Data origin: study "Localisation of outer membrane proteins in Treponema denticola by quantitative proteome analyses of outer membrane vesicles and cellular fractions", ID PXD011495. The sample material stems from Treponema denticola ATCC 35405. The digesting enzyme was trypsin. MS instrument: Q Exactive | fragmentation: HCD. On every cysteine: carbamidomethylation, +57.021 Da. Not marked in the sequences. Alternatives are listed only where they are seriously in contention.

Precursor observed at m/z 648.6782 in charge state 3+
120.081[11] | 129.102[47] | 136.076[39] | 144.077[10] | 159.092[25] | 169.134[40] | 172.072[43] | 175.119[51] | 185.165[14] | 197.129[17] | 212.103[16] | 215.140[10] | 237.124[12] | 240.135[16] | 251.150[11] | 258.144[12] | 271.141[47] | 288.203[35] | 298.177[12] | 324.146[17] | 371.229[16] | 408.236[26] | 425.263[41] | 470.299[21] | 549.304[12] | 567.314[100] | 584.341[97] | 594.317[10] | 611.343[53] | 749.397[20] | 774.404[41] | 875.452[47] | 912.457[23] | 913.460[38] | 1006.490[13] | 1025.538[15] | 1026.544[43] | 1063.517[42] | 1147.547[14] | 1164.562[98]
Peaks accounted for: y1 +R (175.12), y2 +I (288.20), y3 +H (425.26), y4 +W (611.34), y5 +Y (774.40), y6 +T (875.45), y7 +M (1006.49), y8 +G (1063.52), y9 +T (1164.56), b2 +KE (258.14), b3 +L (371.23), b4 +V (470.30), b5 +N (584.34), y3-17 (408.24), y4-17 (594.32), y9-17 (1147.55), b2-18 (240.14), b5-17 (567.31), internal PV-28 (169.13), internal PV (197.13), internal NP (212.10), internal HI (251.15), internal PVT (298.18), internal WH (324.15), immonium Y (136.08), immonium W (159.09)
Peptide: KELVNPVTGMTYWHIR
P(correct): 99%
Modified residues: none
Molecular formula: C89H138N24O23S
Error: +2.1 ppm
Intensity explained: 72%
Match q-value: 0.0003